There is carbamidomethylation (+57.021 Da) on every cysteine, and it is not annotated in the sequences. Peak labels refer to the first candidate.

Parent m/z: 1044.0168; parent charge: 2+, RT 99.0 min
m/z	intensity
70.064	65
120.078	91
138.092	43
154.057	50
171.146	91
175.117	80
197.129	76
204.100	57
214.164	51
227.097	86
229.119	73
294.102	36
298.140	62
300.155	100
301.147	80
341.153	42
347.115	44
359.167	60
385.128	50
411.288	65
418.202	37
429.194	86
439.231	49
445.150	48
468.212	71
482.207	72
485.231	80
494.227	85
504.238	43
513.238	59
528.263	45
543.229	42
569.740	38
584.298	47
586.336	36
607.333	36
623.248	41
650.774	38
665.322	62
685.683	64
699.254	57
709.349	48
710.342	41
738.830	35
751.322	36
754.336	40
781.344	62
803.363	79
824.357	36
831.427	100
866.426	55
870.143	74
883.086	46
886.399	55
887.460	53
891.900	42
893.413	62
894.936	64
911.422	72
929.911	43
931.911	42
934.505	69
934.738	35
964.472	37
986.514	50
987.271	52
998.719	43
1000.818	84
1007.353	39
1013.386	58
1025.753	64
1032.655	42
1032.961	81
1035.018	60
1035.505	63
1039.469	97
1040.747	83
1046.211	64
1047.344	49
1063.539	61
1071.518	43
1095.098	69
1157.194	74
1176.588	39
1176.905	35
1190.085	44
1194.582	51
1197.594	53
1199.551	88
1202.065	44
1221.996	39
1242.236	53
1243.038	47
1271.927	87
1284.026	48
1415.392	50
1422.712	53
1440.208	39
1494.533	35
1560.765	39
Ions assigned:
175.117: y1 +R
709.349: y5
911.422: y7 +SD
1194.582: y10 +AVI
1422.712: y12 +DI
986.514: y17^2
229.119: b2 +DL
300.155: b3 +A
528.263: b5 +VE
665.322: b6 +H
964.472: b9 +DIA
1063.539: b10 +V
893.413: y7-H2O
1176.588: y10-H2O
1035.018: prec-H2O^2
1035.505: prec-NH3^2
Shortlist:
#1 DLAVEHDIAVISDEIYER, 99%
Theoretical neutral mass: 2086.0219 Da | Matched intensity: 17% | Organism: Haloferax mediterranei

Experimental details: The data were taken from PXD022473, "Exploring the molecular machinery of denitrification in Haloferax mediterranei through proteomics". The sample is from Haloferax mediterranei ATCC 33500. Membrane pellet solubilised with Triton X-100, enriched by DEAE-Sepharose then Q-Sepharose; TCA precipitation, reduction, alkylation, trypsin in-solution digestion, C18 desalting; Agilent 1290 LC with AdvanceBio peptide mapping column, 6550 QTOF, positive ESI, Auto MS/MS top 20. Protease used: trypsin. Frag. method: CID.